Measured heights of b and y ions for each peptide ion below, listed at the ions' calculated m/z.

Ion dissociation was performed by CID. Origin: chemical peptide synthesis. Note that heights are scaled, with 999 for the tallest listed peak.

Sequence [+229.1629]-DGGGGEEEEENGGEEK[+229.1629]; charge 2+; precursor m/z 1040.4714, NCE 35
345.197:380(b(1))  376.276:280(y(1))  402.219:70(b(2))  459.240:60(b(3))  505.318:220(y(2))  516.262:110(b(4))  573.283:80(b(5))  634.361:110(y(3))
691.382:120(y(4))  702.326:509(b(6))  748.404:609(y(5))  811.355:50(y(13)++)  831.368:619(b(7))  839.866:20(y(14)++)  862.447:739(y(6))  868.376:70(y(15)++)
960.411:509(b(8))  991.489:999(y(7))  1089.453:589(b(9))  1120.532:390(y(8))  1218.496:370(b(10))  1249.575:310(y(9))  1332.539:260(b(11))  1378.617:360(y(10))
1389.560:100(b(12))  1446.582:10(b(13))  1564.681:70(y(12))  1575.624:180(b(14))  1621.703:120(y(13))  1678.724:30(y(14))  1704.667:210(b(15))  1735.746:450(y(15))

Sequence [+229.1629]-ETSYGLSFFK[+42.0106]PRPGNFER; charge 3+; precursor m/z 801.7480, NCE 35
304.162:20(y(2))  359.213:180(b(1))  360.177:30(y(6)++)  451.230:30(y(3))  460.260:100(b(2))  486.754:120(y(8)++)  547.292:150(b(3))  565.273:150(y(4))
571.807:60(y(9)++)  622.294:50(y(5))  645.341:110(y(10)++)  710.356:200(b(4))  716.372:50(b(10)++)  718.875:90(y(11)++)  719.347:549(y(6))  762.391:190(y(12)++)
764.898:110(b(11)++)  767.377:380(b(5))  818.933:50(y(13)++)  842.948:190(b(12)++)  847.444:300(y(14)++)  875.448:30(y(7))  880.461:280(b(6))  891.475:30(b(13)++)
919.986:40(b(14)++)  928.976:250(y(15)++)  967.493:330(b(7))  972.501:390(y(8))  977.007:90(b(15)++)  1023.016:999(y(17)++)  1050.541:190(b(16)++)  1114.562:979(b(8))
1142.607:20(y(9))  1261.630:200(b(9))  1289.675:20(y(10))  1431.736:130(b(10))

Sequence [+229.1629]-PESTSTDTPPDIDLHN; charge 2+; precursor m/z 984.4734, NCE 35
383.204:138(y(3))  456.266:123(b(2))  498.231:77(y(4))  543.298:77(b(3))  611.315:154(y(5))  644.345:77(b(4))  662.804:15(y(12)++)  713.328:31(y(13)++)
726.342:123(y(6))  731.377:92(b(5))  756.844:108(y(14)++)  821.366:31(y(15)++)  823.394:92(y(7))  832.425:108(b(6))  920.447:860(y(8))  947.452:999(b(7))
1021.495:369(y(9))  1048.500:784(b(8))  1136.522:61(y(10))  1145.552:46(b(9))  1357.632:215(b(11))  1470.716:77(b(12))  1585.743:92(b(13))  1698.827:92(b(14))

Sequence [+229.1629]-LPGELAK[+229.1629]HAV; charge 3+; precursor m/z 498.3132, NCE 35
189.123:12(y(2))  326.182:110(y(3))  342.224:37(y(4)++)  343.254:61(b(1))  377.742:49(y(5)++)  434.284:280(y(6)++)  440.307:49(b(2))  575.843:98(y(9)++)
584.379:999(b(7)++)  626.371:219(b(4))  652.908:134(b(8)++)  683.440:49(y(4))  739.455:61(b(5))  754.477:24(y(5))  810.492:12(b(6))

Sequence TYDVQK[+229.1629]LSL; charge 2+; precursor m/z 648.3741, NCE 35
219.134:50(y(2))  265.118:60(b(2))  332.218:70(y(3))  345.242:10(y(4)++)  380.145:180(b(3))  409.271:30(y(5)++)  458.805:50(y(6)++)  479.214:120(b(4))
482.769:300(b(6)++)  516.319:190(y(7)++)  539.311:500(b(7)++)  582.827:999(b(8)++)  607.272:110(b(5))  689.476:250(y(4))  817.534:320(y(5))  916.603:80(y(6))
964.530:240(b(6))  1031.630:160(y(7))  1077.614:100(b(7))